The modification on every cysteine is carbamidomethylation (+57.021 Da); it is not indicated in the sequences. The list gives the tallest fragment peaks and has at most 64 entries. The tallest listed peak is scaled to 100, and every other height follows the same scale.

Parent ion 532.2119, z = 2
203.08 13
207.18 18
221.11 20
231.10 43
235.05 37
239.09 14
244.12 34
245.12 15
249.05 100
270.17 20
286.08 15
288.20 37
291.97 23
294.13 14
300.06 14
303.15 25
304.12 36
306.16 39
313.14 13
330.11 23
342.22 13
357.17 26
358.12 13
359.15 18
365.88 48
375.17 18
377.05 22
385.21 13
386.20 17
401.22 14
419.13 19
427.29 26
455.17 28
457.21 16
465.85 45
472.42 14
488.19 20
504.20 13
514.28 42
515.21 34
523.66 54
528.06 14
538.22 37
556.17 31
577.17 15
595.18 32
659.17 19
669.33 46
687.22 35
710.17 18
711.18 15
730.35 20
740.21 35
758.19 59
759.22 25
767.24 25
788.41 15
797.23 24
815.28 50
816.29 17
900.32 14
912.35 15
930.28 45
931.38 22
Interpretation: YGPHTMAGDD
P(correct): 0.99
Precursor mass error: +1.5 ppm
Intensity explained: 41%
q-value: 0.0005
Source protein: Pyruvate dehydrogenase E1 component subunit alpha (pdhA, P21881)
Organism: Bacillus subtilis
Peptide ends: one end was not made by the enzyme
Order taken from the database: P3-H4
Annotation: {"249.05": "y2", "306.16": "y3", "377.05": "y4", "900.32": "y9", "221.11": "b2", "455.17": "b4", "556.17": "b5", "687.22": "b6", "758.19": "b7", "815.28": "b8", "930.28": "b9", "465.85": "b9^2", "203.08": "b2-18", "300.06": "b3-18", "538.22": "b5-18", "740.21": "b7-18", "797.23": "b8-18", "912.35": "b9-18", "759.22": "b7 M+1", "816.29": "b8 M+1", "931.38": "b9 M+1"}

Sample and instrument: Taxon: Bacillus subtilis subsp. subtilis NCIB 3610 = ATCC 6051 = DSM 10. Enzyme used for proteolysis: trypsin. Dissociation method: HCD. Fragment m/z values are accurate only to about 0.5.